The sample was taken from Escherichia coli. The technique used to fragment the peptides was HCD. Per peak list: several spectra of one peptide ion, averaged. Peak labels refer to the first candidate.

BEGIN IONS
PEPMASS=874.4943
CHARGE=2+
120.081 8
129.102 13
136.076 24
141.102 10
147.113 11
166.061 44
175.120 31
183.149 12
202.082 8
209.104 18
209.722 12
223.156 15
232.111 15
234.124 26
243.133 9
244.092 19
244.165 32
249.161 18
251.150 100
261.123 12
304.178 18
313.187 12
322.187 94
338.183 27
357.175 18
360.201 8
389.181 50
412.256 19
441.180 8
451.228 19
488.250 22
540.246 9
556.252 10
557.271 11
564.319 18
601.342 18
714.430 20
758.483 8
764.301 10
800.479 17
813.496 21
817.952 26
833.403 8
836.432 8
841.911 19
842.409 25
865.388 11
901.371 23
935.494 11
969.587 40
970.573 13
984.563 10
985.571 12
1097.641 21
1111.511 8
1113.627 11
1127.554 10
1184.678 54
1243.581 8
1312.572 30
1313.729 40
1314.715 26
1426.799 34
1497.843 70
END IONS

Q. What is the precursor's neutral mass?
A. Result 1746.974 Da; calc: (m/z − 1.00728) × 2.

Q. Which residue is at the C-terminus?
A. Residue: arginine (R).

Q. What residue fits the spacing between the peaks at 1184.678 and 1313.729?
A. The difference is 129.051, which corresponds to glutamate (E), residue mass 129.043.

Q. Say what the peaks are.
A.
* 175.120 = y1
* 360.201 = y3
* 601.342 = y5
* 714.430 = y6
* 813.496 = y7
* 969.587 = y9
* 1097.641 = y10
* 1184.678 = y11
* 1313.729 = y12
* 1426.799 = y13
* 1497.843 = y14
* 817.952 = y15++
* 251.150 = b2
* 322.187 = b3
* 564.319 = b5
* 836.432 = b8
* 935.494 = b9
* 304.178 = b3-H2O
* 223.156 = a2
* 209.104 = int HA
* 243.133 = int LE
* 313.187 = int QLA
* 451.228 = int HALE
* 1314.715 = y12 iso1

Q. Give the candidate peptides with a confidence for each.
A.
1. IHALESQGVVIQLANR [0.99]